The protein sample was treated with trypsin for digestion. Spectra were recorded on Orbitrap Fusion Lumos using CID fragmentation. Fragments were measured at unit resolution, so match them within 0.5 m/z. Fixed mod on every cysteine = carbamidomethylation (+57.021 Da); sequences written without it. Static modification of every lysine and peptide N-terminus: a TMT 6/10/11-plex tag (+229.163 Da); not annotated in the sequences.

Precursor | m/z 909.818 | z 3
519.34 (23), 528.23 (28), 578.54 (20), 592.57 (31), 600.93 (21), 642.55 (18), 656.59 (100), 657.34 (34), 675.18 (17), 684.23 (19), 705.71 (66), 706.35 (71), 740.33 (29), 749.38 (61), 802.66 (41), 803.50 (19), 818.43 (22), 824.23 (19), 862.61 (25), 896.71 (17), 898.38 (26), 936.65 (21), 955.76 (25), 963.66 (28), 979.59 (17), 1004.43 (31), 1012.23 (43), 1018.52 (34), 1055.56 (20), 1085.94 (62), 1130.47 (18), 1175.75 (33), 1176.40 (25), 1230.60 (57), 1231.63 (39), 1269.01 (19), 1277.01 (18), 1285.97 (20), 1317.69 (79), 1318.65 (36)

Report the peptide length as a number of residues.
A total of 19 residues.

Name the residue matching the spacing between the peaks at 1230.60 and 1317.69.
The distance between the peaks is 87.09, which fits the residue mass of serine (S), 87.03.

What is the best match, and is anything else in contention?
DKNPAAQQVSPEWIWACIR (99%)

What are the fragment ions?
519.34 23 y4
528.23 28 unknown
578.54 20 unknown
592.57 31 b7 2+
600.93 21 unknown
642.55 18 unknown
656.59 100 b8 2+
657.34 34 unknown
675.18 17 unknown
684.23 19 unknown
705.71 66 unknown
706.35 71 b9 2+
740.33 29 unknown
749.38 61 b10 2+
802.66 41 unknown
803.50 19 unknown
818.43 22 y6
824.23 19 unknown
862.61 25 b12 2+
896.71 17 unknown
898.38 26 unknown
936.65 21 unknown
955.76 25 b13 2+
963.66 28 unknown
979.59 17 unknown
1004.43 31 y7
1012.23 43 b14 2+
1018.52 34 unknown
1055.56 20 b6
1085.94 62 unknown
1130.47 18 unknown
1175.75 33 unknown
1176.40 25 unknown
1230.60 57 y9
1231.63 39 y9 13C
1269.01 19 unknown
1277.01 18 b18 2+
1285.97 20 unknown
1317.69 79 y10
1318.65 36 y10 13C

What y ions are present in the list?
y4, y6, y7, y9 and y10.

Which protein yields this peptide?
DNA ligase 3 (LIG3, P49916), residues 983 to 1001.